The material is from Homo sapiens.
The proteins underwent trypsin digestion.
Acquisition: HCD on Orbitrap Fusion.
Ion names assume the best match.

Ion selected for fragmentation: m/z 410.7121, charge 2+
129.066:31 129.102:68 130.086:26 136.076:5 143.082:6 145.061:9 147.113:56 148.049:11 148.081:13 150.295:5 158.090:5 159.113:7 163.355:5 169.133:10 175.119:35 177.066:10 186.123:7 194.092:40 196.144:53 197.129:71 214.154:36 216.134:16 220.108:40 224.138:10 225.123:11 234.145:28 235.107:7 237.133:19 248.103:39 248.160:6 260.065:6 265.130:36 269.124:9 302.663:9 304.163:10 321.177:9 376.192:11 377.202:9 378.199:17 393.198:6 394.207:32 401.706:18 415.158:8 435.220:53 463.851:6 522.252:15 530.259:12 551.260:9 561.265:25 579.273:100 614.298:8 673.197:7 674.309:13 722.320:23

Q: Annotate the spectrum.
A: y7 at 579.273, y1-H2O at 129.102, y1 at 147.113, y5 at 435.220, a2 at 214.154, y2 at 234.145, y1-NH3 at 130.086, y7-H2O at 561.265, prec-H2O++ at 401.706, y4 at 378.199, y2-H2O at 216.134, y6 at 522.252, b8 at 674.309, b2-NH3 at 225.123, b2-H2O at 224.138, y3 at 321.177

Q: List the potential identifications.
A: QIGSGGSSK
Reliability: confident

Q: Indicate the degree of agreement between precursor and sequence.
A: The m/z calculates to 410.7116, so the error is +1.2 ppm.